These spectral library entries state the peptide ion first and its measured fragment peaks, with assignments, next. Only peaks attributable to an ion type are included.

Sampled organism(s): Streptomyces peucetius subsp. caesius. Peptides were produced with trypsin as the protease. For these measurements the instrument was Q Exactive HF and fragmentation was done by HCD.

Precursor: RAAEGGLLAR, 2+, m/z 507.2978
```text
  m/z 84.0452 intensidad 14 "imm. E-18"
  m/z 86.0970 intensidad 99 "imm. L/I"
  m/z 102.0552 intensidad 6 "imm. E"
  m/z 112.0871 intensidad 18 "imm. R-17"
  m/z 129.1128 intensidad 5 "a(1)"
  m/z 157.1093 intensidad 14 "y(1)-18"
  m/z 158.0922 intensidad 20 "y(1)-17"
  m/z 175.1192 intensidad 100 "y(1)"
  m/z 211.1198 intensidad 5 "b(2)-17"
  m/z 228.1360 intensidad 11 "internal GGL"
  m/z 229.1303 intensidad 14 "y(2)-17"
  m/z 342.2173 intensidad 6 "y(3)-17"
  m/z 428.2293 intensidad 7 "b(4)"
  m/z 498.2998 intensidad 4 "p-18(2+)"
  m/z 498.7832 intensidad 77 "p-17(2+)"
  m/z 542.2729 intensidad 8 "b(6)"
  m/z 586.3729 intensidad 13 "y(6)"
  m/z 638.3344 intensidad 5 "b(7)-17"
  m/z 655.3552 intensidad 22 "b(7)"
  m/z 740.4500 intensidad 7 "a(8)"
  m/z 751.4208 intensidad 5 "b(8)-17"
  m/z 768.4366 intensidad 15 "b(8)"
  m/z 786.4520 intensidad 12 "y(8)"
  m/z 839.4769 intensidad 7 "b(9)"
  m/z 857.5032 intensidad 16 "y(9)"
```
Probability: 99%

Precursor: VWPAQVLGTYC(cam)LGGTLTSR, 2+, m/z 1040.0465
```text
  m/z 159.0917 intensidad 7 "imm. W"
  m/z 169.0973 intensidad 13 "internal PA"
  m/z 175.1196 intensidad 11 "y(1)"
  m/z 185.1654 intensidad 5 "internal VL-28"
  m/z 200.1035 intensidad 4 "internal AQ"
  m/z 200.1398 intensidad 5 "internal QV-28"
  m/z 213.1598 intensidad 5 "internal VL"
  m/z 228.1342 intensidad 9 "internal QV"
  m/z 258.1609 intensidad 13 "a(2)"
  m/z 262.1522 intensidad 6 "y(2)"
  m/z 286.1550 intensidad 19 "b(2)"
  m/z 297.1563 intensidad 92 "internal PAQ"
  m/z 299.1717 intensidad 4 "internal AQV"
  m/z 355.1774 intensidad 3 "internal WPA"
  m/z 363.2009 intensidad 6 "y(3)"
  m/z 383.2053 intensidad 3 "b(3)"
  m/z 396.2245 intensidad 54 "internal PAQV"
  m/z 476.2847 intensidad 3 "y(4)"
  m/z 483.2342 intensidad 3 "internal WPAQ"
  m/z 509.3076 intensidad 13 "internal PAQVL"
  m/z 559.3141 intensidad 7 "y(5)-18"
  m/z 582.3056 intensidad 4 "b(5)"
  m/z 634.3539 intensidad 5 "y(6)"
  m/z 681.3711 intensidad 3 "b(6)"
  m/z 691.3752 intensidad 18 "y(7)"
  m/z 804.4630 intensidad 10 "y(8)"
  m/z 888.9563 intensidad 3 "y(17)-17(2+)"
  m/z 897.4611 intensidad 3 "y(17)(2+)"
  m/z 964.4907 intensidad 19 "y(9)"
  m/z 1031.5203 intensidad 3 "p-17(2+)"
  m/z 1127.5530 intensidad 29 "y(10)"
  m/z 1228.6011 intensidad 21 "y(11)"
  m/z 1267.6021 intensidad 10 "y(12)-18"
  m/z 1285.6234 intensidad 100 "y(12)"
  m/z 1380.6903 intensidad 6 "y(13)-18"
  m/z 1398.7058 intensidad 66 "y(13)"
  m/z 1497.7727 intensidad 27 "y(14)"
  m/z 1625.8479 intensidad 10 "y(15)"
  m/z 1696.8619 intensidad 7 "y(16)"
  m/z 1793.9293 intensidad 17 "y(17)"
```
Probability: 99%

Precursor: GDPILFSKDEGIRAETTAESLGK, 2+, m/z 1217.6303
```text
  m/z 183.1494 intensidad 34 "internal PI-28"
  m/z 186.1239 intensidad 6 "y(2)-18"
  m/z 204.1345 intensidad 17 "y(2)"
  m/z 211.1442 intensidad 28 "internal PI"
  m/z 216.1340 intensidad 4 "internal SK"
  m/z 270.1084 intensidad 32 "b(3)"
  m/z 317.2188 intensidad 12 "y(3)"
  m/z 324.2285 intensidad 22 "internal PIL"
  m/z 355.1974 intensidad 19 "a(4)"
  m/z 383.1925 intensidad 28 "b(4)"
  m/z 404.2506 intensidad 37 "y(4)"
  m/z 468.2797 intensidad 5 "a(5)"
  m/z 471.2950 intensidad 6 "internal PILF"
  m/z 496.2770 intensidad 43 "b(5)"
  m/z 515.2800 intensidad 4 "y(5)-18"
  m/z 533.2933 intensidad 13 "y(5)"
  m/z 604.3285 intensidad 10 "y(6)"
  m/z 643.3454 intensidad 23 "b(6)"
  m/z 705.3759 intensidad 6 "y(7)"
  m/z 730.3781 intensidad 11 "b(7)"
  m/z 806.4235 intensidad 10 "y(8)"
  m/z 896.4528 intensidad 4 "y(17)(2+)"
  m/z 935.4611 intensidad 4 "y(9)"
  m/z 970.0023 intensidad 9 "y(18)(2+)"
  m/z 973.4976 intensidad 22 "b(9)"
  m/z 1006.4957 intensidad 5 "y(10)"
  m/z 1016.0146 intensidad 7 "b(19)(2+)"
  m/z 1026.5339 intensidad 14 "y(19)(2+)"
  m/z 1050.5117 intensidad 4 "b(20)-18(2+)"
  m/z 1050.9979 intensidad 4 "b(20)-17(2+)"
  m/z 1059.5259 intensidad 7 "b(20)(2+)"
  m/z 1102.5536 intensidad 9 "b(10)"
  m/z 1107.5499 intensidad 3 "b(21)-17(2+)"
  m/z 1116.0520 intensidad 4 "b(21)(2+)"
  m/z 1122.5974 intensidad 12 "y(21)-18(2+)"
  m/z 1131.6074 intensidad 100 "y(21)(2+)"
  m/z 1144.5701 intensidad 5 "b(22)(2+)"
  m/z 1162.6062 intensidad 10 "y(11)"
  m/z 1208.6283 intensidad 13 "p-18(2+)"
  m/z 1209.1215 intensidad 22 "p-17(2+)"
  m/z 1332.7102 intensidad 16 "y(13)"
  m/z 1443.7388 intensidad 6 "y(14)-18"
  m/z 1461.7561 intensidad 27 "y(14)"
  m/z 1558.7609 intensidad 5 "y(15)-18"
  m/z 1576.7831 intensidad 25 "y(15)"
  m/z 1628.8217 intensidad 7 "b(15)"
  m/z 1704.8839 intensidad 12 "y(16)"
  m/z 1729.8716 intensidad 4 "b(16)"
  m/z 1773.8702 intensidad 3 "y(17)-18"
  m/z 1791.9198 intensidad 30 "y(17)"
  m/z 1901.9286 intensidad 4 "b(18)"
  m/z 1921.9490 intensidad 6 "y(18)-17"
  m/z 1938.9814 intensidad 24 "y(18)"
  m/z 2031.0104 intensidad 10 "b(19)"
  m/z 2052.0830 intensidad 10 "y(19)"
```
Probability: 99%

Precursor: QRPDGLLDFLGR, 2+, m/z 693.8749
```text
  m/z 101.0711 intensidad 7 "a(1)"
  m/z 112.0871 intensidad 13 "imm. R-17"
  m/z 120.0812 intensidad 49 "imm. F"
  m/z 158.0924 intensidad 8 "y(1)-17"
  m/z 175.1188 intensidad 52 "y(1)"
  m/z 213.0869 intensidad 8 "internal PD"
  m/z 215.1133 intensidad 13 "y(2)-17"
  m/z 232.1397 intensidad 13 "y(2)"
  m/z 233.1651 intensidad 20 "internal FL-28"
  m/z 261.1599 intensidad 26 "internal FL"
  m/z 267.1577 intensidad 10 "b(2)-18"
  m/z 268.1405 intensidad 61 "b(2)-17"
  m/z 285.1677 intensidad 55 "b(2)"
  m/z 328.1967 intensidad 6 "y(3)-17"
  m/z 479.2367 intensidad 8 "b(4)-18"
  m/z 492.2921 intensidad 100 "y(4)"
  m/z 497.2455 intensidad 59 "b(4)"
  m/z 607.3206 intensidad 16 "y(5)"
  m/z 684.8723 intensidad 57 "p-18(2+)"
  m/z 685.3663 intensidad 87 "p-17(2+)"
  m/z 720.3965 intensidad 14 "y(6)"
  m/z 878.4393 intensidad 10 "b(8)-17"
  m/z 890.5127 intensidad 67 "y(8)"
  m/z 895.4632 intensidad 62 "b(8)"
  m/z 1005.5297 intensidad 8 "y(9)"
  m/z 1102.5913 intensidad 82 "y(10)"
  m/z 1212.6285 intensidad 12 "b(11)"
```
Probability: 90%

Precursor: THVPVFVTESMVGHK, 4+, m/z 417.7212
```text
  m/z 120.0811 intensidad 100 "imm. F"
  m/z 129.1025 intensidad 6 "y(1)-18"
  m/z 147.1125 intensidad 2 "y(1)"
  m/z 167.0926 intensidad 5 "internal GH-28"
  m/z 169.1334 intensidad 3 "internal VP-28"
  m/z 173.1288 intensidad 27 "internal VT-28"
  m/z 183.1130 intensidad 5 "internal VT-18"
  m/z 195.0883 intensidad 15 "internal GH"
  m/z 197.1288 intensidad 4 "internal VP"
  m/z 201.1231 intensidad 7 "internal VT"
  m/z 203.1033 intensidad 17 "internal TE-28"
  m/z 219.1494 intensidad 28 "internal VF-28"
  m/z 231.0981 intensidad 10 "internal TE"
  m/z 237.1350 intensidad 3 "internal HV"
  m/z 239.1139 intensidad 37 "b(2)"
  m/z 247.1442 intensidad 8 "internal VF"
  m/z 266.1615 intensidad 4 "y(2)-18"
  m/z 284.1708 intensidad 5 "y(2)"
  m/z 294.1563 intensidad 5 "internal VGH"
  m/z 300.1172 intensidad 3 "internal TES-18"
  m/z 318.1314 intensidad 4 "internal TES"
  m/z 320.1725 intensidad 3 "b(3)-18"
  m/z 338.1829 intensidad 46 "b(3)"
  m/z 341.1919 intensidad 13 "y(3)"
  m/z 435.2353 intensidad 5 "b(4)"
  m/z 440.2653 intensidad 9 "y(4)"
  m/z 534.3023 intensidad 13 "b(5)"
  m/z 571.3039 intensidad 5 "y(5)"
  m/z 658.3345 intensidad 19 "y(6)"
  m/z 681.3708 intensidad 5 "b(6)"
  m/z 787.3791 intensidad 12 "y(7)"
  m/z 888.4251 intensidad 11 "y(8)"
```
Probability: 99%